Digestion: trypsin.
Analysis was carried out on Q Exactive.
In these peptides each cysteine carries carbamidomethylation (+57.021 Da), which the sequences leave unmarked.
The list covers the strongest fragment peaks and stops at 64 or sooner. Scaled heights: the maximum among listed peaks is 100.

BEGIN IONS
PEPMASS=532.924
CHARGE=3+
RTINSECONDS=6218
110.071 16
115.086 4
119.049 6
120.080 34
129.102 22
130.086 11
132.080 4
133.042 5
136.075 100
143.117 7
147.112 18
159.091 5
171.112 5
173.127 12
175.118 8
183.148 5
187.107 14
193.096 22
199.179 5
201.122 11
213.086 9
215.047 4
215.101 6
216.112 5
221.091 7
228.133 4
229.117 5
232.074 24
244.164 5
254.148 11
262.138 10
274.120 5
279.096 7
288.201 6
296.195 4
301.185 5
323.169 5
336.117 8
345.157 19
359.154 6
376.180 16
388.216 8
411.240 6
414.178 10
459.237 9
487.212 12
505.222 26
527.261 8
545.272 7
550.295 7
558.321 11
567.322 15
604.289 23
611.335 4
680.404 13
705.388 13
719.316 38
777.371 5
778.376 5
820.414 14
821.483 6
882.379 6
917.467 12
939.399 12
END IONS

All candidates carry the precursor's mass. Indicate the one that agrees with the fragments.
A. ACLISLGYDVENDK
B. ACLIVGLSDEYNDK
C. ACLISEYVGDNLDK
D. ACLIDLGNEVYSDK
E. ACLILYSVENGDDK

Option A: ACLISLGYDVENDK. Matched b and y ions: 11 for A, 5 for B, 6 for C, 4 for D and 4 for E.

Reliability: 0.99
Fragment matches:
136.075	Y immonium
719.316	y6+
505.222	y4+
232.074	b2+
604.289	y5+
129.102	y1-H2O+
193.096	int GY-CO
345.157	b3+
147.112	y1+
376.180	y3+
187.107	int DV-CO
487.212	y4-H2O+
173.127	int IS-CO
939.399	y8+
201.122	int IS
130.086	y1-NH3+
262.138	y2+
336.117	int GYD
527.261	b5-H2O+
143.117	int LG-CO
545.272	b5+
279.096	int YD
221.091	int GY
882.379	y7+
359.154	y3-NH3+
215.101	int DV
274.120	int CL
133.042	C(cam) immonium
229.117	int VE
171.112	int LG